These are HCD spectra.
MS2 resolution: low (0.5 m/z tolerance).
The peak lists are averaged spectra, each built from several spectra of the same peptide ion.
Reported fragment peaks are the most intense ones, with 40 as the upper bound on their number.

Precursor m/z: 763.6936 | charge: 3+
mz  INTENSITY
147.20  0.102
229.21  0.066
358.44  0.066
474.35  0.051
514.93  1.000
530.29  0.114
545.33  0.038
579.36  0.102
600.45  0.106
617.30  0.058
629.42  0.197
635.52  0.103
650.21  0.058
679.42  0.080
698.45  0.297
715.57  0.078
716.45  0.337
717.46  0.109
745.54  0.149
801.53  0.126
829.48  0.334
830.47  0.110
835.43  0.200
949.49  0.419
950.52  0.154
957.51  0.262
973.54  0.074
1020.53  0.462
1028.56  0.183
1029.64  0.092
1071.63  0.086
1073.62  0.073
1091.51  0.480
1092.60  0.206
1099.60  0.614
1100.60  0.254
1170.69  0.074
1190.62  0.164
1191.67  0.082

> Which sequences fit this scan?
RMDPESIQAAVAADAPSSEESK - 0.99

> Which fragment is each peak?
147.20 is y1, 579.36 is y5, 949.49 is y9, 1020.53 is y10, 1091.51 is y11, 1190.62 is y12, 629.42 is b5, 716.45 is b6, 829.48 is b7, 957.51 is b8, 514.93 is b9++, 1099.60 is b10, 635.52 is b12++, 474.35 is y4-H2O, 1073.62 is y11-H2O, 698.45 is b6-H2O, 801.53 is a7, 1071.63 is a10, 1170.69 is a11, 1028.56 is b9 or b20++, 717.46 is b6 isotope, 830.47 is b7 isotope, 950.52 is y9 isotope, 1092.60 is y11 isotope, 1100.60 is b10 isotope, 1191.67 is y12 isotope

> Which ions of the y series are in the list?
y1, y5, y9, y10, y11 and y12.

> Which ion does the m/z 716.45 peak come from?
For m/z 716.45, the assignment is b6: the first 6 residues (RMDPES), charge 1+.

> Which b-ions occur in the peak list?
b5, b6, b7, b8, b9, b10 and b12.